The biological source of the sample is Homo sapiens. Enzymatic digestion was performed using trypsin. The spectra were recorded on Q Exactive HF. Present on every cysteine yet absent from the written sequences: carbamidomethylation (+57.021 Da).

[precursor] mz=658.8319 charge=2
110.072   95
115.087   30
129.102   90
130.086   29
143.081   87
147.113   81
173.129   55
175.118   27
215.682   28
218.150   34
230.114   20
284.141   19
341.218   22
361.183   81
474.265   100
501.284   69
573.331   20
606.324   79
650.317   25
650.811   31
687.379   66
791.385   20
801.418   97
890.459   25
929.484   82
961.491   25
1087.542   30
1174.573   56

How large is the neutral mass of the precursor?
In daltons, 1315.649, from (m/z − 1.00728) × 2.

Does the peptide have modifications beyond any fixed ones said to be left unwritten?
No, there is none to report.

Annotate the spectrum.
y3 361.18
y4 474.27
y5 573.33
y6 687.38
y7 801.42
y8 929.48
y10 1087.54
y11 1174.57
b2 143.08
b3 230.11
a2 115.09
p-17^2 650.32

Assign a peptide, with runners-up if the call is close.
AASGTQNNVLRGE (prob. 99%)